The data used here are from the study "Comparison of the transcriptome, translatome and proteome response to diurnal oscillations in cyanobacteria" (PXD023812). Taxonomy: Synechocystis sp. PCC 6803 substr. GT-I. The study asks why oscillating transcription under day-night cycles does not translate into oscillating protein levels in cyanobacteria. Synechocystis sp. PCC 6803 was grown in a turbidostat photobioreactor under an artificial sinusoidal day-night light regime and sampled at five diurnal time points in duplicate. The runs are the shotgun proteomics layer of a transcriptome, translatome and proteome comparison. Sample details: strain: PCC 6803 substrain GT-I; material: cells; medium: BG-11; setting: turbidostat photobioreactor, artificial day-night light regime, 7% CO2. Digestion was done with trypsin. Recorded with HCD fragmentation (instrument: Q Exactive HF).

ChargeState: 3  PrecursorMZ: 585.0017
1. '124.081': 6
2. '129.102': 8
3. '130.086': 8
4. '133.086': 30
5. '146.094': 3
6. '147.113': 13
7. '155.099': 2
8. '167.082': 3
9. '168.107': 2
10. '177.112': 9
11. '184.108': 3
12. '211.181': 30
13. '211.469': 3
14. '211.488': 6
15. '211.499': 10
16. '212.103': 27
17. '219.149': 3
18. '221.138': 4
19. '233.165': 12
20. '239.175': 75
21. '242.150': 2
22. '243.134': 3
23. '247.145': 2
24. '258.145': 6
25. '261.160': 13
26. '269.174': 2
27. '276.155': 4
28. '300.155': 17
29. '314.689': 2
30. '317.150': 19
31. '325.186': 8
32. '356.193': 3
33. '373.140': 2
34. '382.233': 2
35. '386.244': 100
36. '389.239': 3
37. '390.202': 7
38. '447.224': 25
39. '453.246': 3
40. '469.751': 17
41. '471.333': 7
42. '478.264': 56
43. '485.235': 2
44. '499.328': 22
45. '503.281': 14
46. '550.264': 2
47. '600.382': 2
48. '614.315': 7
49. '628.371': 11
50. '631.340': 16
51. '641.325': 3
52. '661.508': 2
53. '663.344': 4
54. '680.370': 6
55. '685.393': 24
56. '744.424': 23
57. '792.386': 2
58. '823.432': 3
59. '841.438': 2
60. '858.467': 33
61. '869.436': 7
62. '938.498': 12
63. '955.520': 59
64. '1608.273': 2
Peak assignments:
- b3, 386.244
- b2, 239.175
- y8, 955.520
- y8^2, 478.264
- y7, 858.467
- a2, 211.181
- int(PN), 212.103
- int(FLEG), 447.224
- b6, 685.393
- y6, 744.424
- b4, 499.328
- int(LEG), 300.155
- y8-17^2, 469.751
- y5, 631.340
- y4, 503.281
- int(LF), 261.160
- y1, 147.113
- y8-17, 938.498
- int(LF-28), 233.165
- b5, 628.371
- int(LPN), 325.186
- y1-18, 129.102
- y1-17, 130.086
- int(FLE), 390.202
- a4, 471.333
- y5-17, 614.315
- y2-18, 258.145
- int(PNLQNL), 680.370
- y2, 276.155
- int(LE), 243.134
- int(NLQ), 356.193
- int(PNLQ), 453.246
- y3, 389.239
- int(PN-28), 184.108
- int(LQ), 242.150
- y7-17, 841.438
- int(QNLE), 485.235
Suggested sequence: [+26.0157]-VLFLEGLPNLQNLEK
Confidence in the match: good, 90%
PTMs: an acetaldehyde adduct on the N-terminus | Explained intensity: 83% | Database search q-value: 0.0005 | Protein match: Bacterioferritin BfrB (bfrB, P73287) | Location: 62-76 | Protein's organism: Synechocystis sp.